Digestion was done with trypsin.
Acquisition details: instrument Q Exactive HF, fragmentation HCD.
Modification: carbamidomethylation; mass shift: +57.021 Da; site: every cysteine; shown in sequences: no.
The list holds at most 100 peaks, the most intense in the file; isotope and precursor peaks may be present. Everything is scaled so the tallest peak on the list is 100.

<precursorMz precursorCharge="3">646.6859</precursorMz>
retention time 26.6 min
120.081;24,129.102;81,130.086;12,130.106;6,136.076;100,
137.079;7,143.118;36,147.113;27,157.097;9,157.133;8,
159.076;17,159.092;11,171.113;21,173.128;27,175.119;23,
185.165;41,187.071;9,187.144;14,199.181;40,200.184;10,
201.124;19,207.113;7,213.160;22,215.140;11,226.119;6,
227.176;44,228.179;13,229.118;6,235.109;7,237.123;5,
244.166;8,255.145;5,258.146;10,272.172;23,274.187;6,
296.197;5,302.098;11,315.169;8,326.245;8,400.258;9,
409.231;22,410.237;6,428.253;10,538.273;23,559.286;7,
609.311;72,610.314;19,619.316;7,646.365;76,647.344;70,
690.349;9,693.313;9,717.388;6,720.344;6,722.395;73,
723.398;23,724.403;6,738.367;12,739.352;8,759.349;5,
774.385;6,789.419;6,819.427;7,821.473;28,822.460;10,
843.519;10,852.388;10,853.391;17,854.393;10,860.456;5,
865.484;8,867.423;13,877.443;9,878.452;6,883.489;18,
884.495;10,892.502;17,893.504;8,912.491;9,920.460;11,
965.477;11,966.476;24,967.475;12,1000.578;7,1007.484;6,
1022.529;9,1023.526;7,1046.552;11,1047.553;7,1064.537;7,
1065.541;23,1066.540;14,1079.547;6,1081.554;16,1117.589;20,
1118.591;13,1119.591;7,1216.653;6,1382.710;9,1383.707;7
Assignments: imm. Y 136.076 | imm. Y+i 137.079 | b2 159.076 | y1 175.119 | y2-NH3 255.145 | b3 258.146 | y2 272.172 | b4 315.169 | a5 400.258 | y3 409.231 | y3+i 410.237 | b5 428.253 | y4 538.273 | y5 609.311 | y5+i 610.314 | y6 722.395 | y6+i 723.398 | y6+2i 724.403 | b9-H2O 865.484 | b9 883.489 | b9+i 884.495 | y8 892.502 | y8+i 893.504 | b10 1046.552 | b10+i 1047.553 | b11 1117.589 | b11+i 1118.591 | b11+2i 1119.591 | b12 1216.653 | y12 1382.710 | y12+i 1383.707
Sequence: TGVGIKPETYAVLAEHPR [confident]
Mods: none
Formula: C87H140N24O26
Calculated mass: 1937.0371 Da
Backbone bonds with an ion: 14 of 17
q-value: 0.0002
Measured neutral mass: 1937.036 Da
Further peaks fit a co-eluting peptide: ILVLNCGSSSIK, charge 2, m/z 645.86; its peaks: y1 147.113 | b2 227.176 | b3 326.245 | y8 852.388 | y9 965.477 | y10 1064.537